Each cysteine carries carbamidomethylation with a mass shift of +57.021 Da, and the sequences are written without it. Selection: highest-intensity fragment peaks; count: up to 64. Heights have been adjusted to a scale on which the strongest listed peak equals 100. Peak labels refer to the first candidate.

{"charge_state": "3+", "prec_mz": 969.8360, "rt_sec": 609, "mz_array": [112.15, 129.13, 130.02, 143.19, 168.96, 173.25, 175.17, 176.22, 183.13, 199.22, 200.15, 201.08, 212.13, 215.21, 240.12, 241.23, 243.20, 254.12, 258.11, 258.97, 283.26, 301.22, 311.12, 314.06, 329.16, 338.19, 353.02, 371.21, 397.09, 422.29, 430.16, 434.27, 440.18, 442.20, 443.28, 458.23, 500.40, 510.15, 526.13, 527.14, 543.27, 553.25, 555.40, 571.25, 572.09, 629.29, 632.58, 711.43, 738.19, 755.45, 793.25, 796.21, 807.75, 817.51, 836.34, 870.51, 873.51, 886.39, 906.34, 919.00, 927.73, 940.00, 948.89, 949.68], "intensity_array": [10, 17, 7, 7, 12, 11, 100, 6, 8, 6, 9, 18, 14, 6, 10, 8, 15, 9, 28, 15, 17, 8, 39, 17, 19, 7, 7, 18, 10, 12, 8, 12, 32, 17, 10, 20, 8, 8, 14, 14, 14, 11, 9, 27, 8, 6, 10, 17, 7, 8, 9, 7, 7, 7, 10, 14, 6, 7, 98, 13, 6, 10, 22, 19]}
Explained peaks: 175.17 y1 | 201.08 b2 | 258.11 b3 | 329.16 b4 | 458.23 b5 | 571.25 b6 | 755.45 b8 | 711.43 b15^2+ | 886.39 y7-NH3 | 183.13 b2-H2O | 240.12 b3-H2O | 311.12 b4-H2O | 440.18 b5-H2O | 553.25 b6-H2O | 301.22 a4 | 543.27 a6 | 572.09 b6 13C
Plausible peptides: {"EAGAELLAVSAPALQGSRPGETEENVRR": "90%"}
Modifications: none | Precursor mass error: +0.5 ppm | Explained intensity: 39% | Bonds covered: 8 of 27 | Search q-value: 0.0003 | Precursor neutral mass: 2906.486 Da | Stretches of unproven order: E1-A2, L7-A8, V9-Q15, G16-R27

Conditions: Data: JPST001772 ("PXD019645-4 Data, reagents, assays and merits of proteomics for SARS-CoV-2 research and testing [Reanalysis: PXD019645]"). Spectral libraries for DIA and PRM assays of viral proteins were also generated. Peptides were produced with trypsin as the protease. Recorded on Orbitrap Fusion Lumos. Fragment tolerance: 0.5 m/z.